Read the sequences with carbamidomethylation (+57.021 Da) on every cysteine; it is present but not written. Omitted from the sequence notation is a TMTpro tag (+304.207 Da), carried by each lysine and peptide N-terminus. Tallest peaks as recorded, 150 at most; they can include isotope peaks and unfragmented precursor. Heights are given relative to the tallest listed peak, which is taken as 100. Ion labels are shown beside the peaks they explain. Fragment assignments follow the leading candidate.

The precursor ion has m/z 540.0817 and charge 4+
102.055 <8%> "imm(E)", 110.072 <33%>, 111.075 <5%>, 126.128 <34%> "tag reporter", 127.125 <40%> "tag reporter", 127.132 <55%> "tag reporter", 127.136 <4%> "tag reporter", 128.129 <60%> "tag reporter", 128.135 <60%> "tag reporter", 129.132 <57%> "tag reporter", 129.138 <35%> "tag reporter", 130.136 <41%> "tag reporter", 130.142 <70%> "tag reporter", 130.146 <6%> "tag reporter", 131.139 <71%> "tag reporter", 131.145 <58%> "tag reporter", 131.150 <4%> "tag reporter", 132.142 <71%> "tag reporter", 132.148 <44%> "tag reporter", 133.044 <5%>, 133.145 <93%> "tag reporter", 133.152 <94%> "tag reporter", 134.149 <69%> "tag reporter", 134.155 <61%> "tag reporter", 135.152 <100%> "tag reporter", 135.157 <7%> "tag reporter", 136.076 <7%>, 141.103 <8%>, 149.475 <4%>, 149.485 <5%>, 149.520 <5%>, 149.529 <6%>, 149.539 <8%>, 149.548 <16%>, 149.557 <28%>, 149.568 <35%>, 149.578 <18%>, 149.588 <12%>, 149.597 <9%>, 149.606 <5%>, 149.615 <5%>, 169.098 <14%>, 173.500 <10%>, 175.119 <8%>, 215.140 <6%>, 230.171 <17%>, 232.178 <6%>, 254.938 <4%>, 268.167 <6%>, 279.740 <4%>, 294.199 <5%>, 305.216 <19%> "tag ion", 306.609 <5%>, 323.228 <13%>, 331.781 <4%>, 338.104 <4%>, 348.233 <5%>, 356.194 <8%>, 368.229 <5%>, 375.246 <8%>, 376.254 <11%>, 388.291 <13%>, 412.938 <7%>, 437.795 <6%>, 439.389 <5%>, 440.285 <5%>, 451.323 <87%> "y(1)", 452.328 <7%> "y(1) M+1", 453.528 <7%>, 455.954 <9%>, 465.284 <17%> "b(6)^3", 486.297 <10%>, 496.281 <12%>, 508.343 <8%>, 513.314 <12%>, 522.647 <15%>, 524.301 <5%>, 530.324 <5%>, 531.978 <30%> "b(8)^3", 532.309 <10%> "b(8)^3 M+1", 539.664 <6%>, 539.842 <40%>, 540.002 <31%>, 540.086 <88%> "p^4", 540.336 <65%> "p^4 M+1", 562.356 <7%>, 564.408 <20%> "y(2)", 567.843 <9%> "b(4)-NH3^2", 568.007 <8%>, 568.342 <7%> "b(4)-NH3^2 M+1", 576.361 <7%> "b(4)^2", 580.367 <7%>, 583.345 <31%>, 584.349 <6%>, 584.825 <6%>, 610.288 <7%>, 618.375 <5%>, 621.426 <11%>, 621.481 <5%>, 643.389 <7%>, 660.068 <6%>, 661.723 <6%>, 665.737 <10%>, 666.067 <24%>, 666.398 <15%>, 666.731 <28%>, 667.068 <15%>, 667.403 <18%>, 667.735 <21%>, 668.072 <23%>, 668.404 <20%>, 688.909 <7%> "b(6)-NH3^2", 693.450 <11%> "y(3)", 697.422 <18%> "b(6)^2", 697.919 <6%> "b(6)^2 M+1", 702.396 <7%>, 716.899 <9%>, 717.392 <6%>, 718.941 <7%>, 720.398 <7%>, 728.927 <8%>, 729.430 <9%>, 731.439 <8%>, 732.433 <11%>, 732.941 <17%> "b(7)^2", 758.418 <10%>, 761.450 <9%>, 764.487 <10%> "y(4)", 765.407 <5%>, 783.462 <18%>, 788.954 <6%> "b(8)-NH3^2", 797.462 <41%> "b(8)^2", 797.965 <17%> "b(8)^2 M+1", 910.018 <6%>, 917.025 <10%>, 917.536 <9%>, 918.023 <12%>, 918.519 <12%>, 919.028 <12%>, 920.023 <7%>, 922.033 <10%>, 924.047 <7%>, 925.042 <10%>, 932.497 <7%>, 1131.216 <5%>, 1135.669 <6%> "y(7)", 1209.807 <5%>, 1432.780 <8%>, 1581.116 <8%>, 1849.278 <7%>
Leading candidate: RKEEIEAEIK [0.98]
Molecular formula: C77[13C]21H168N18[15N]6O28
Theoretical neutral mass: 2156.2987 Da
Backbone bonds with an ion: 6 of 9
Protein: 26S proteasome non-ATPase regulatory subunit 9 (Psmd9, Q9CR00)
Position in protein: 29-38
Protein's organism: Mus musculus
Observed mass: 2156.298 Da
Residues whose order the peaks leave open: R1-E3, I5-E6

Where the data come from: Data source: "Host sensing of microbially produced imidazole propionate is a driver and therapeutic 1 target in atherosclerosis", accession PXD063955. Species sampled: Mus musculus. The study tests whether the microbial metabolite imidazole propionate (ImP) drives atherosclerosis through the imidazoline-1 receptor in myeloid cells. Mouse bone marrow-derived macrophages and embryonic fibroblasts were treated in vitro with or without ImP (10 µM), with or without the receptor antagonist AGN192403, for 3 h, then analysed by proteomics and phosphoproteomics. Proteins were digested with trypsin. Instrument: Orbitrap Fusion; fragmentation: HCD.